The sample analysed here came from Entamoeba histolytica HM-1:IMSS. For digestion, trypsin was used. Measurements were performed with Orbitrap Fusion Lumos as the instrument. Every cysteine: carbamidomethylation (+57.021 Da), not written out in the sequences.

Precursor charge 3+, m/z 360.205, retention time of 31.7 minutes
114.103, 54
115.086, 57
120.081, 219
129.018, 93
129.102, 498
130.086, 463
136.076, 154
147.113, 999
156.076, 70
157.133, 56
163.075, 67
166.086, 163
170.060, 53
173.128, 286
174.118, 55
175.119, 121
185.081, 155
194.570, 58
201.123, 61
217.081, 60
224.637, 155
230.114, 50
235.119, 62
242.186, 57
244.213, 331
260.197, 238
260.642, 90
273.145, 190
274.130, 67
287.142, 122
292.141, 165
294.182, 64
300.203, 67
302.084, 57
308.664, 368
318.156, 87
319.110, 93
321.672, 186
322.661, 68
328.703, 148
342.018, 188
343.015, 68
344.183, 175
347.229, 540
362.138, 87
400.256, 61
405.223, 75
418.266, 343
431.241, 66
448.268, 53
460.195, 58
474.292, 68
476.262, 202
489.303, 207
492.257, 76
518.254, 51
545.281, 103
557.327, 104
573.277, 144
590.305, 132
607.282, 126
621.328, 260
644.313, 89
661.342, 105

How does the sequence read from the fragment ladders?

From precursor m/z 360.205 and charge 3+, the neutral mass comes to 1077.593 Da.

y series, read from the C-terminus, beginning at water plus a proton (19.018):
y1 147.113: +128.095 = K
y2 260.197: +113.084 = L/I
y3 347.229: +87.032 = S
y4 418.266: +71.037 = A
y5 489.303: +71.037 = A
Between the last y ion and the whole peptide (MH+): 589.30 = a gap, left open

b ions in order from the N-terminus, measured from a proton (1.007):
b(n) 292.141: +291.134 = maybe Q + Y; order not shown
b(n) 405.223: +113.082 = L/I
b(n) 476.262: +71.039 = A
b(n) 590.305: +114.043 = N
b(n) 661.342: +71.037 = A

These singly charged ions give only part of the sequence: [291.134 Da]LANAASLK. Any L could be I.

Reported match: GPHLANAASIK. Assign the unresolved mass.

291.134 Da is GPH, whose residues add up to 291.133.
Whole peptide: calculated 1077.593 Da, measured 1077.593.

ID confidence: secure
Assigned peaks:
y1	147.11
y2	260.20
y3	347.23
y3++	174.12
y4	418.27
y5	489.30
b3	292.14
b4	405.22
b5	476.26
b6	590.31
b7	661.34
y1-H2O	129.10
y1-NH3	130.09
y2-H2O	242.19
y4-H2O	400.26
y4-NH3++	201.12
b3-H2O	274.13
b6-NH3	573.28
b6-NH3++	287.14
b7-NH3	644.31
b7-NH3++	322.66
a5	448.27
internal AAS	230.11
internal PH	235.12